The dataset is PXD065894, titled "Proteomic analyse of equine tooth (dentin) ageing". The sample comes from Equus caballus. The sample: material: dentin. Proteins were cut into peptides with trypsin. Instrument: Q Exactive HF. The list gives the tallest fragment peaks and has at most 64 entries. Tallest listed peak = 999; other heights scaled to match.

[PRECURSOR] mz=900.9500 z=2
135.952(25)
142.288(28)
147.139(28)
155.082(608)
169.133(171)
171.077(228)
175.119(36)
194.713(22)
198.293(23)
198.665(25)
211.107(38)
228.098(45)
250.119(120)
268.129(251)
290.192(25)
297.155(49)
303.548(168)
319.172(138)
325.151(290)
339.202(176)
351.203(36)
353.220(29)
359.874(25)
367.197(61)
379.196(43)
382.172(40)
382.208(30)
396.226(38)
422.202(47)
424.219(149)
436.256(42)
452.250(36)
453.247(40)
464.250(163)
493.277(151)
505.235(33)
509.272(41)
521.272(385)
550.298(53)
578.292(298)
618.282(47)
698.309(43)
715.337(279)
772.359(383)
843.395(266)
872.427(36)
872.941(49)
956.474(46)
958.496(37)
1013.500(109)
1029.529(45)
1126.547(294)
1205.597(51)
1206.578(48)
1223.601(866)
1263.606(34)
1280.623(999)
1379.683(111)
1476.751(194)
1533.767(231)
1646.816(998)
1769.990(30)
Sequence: GPP[Oxidation]GPVGPP[Oxidation]GLAGPP[Oxidation]GESGR (prob. 0.90)
Modified residues: oxidation on P3, oxidation on P9 and oxidation on P15 | Molecular formula: C77H121N23O27 | Calculated mass: 1799.8802 Da | Mass error: +2.9 ppm | Explained intensity: 90% | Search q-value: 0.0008 | Protein match: Collagen type I alpha 1 chain (COL1A1, A0A9L0RB71) | Position in protein: 986-1005 | Taxon: Equus caballus | Order not fixed by the main ion series: G1-P2, G16-E17, S18-G19
Peak identities: 175.12 = y1, 319.17 = y3, 505.24 = y5, 618.28 = y6, 715.34 = y7, 772.36 = y8, 843.40 = y9, 956.47 = y10, 1013.50 = y11, 1126.55 = y12, 1223.60 = y13, 1280.62 = y14, 1379.68 = y15, 1476.75 = y16, 1533.77 = y17, 1646.82 = y18, 155.08 = b2, 268.13 = b3, 325.15 = b4, 422.20 = b5, 521.27 = b6, 578.29 = b7, 958.50 = b11, 1029.53 = b12, 698.31 = y7-NH3, 1205.60 = y13-H2O, 1206.58 = y13-NH3, 1263.61 = y14-NH3, 250.12 = b3-H2O, 297.16 = a4, 493.28 = a6, 550.30 = a7, 171.08 = internal P[Oxidation]G, 211.11 = internal PP[Oxidation], 339.20 = internal LAGP, 351.20 = internal PVGP, 367.20 = internal P[Oxidation]GPV, 424.22 = internal P[Oxidation]GPVG, 452.25 = internal PP[Oxidation]GLA, 464.25 = internal PP[Oxidation]GPV, 509.27 = internal PP[Oxidation]GLAG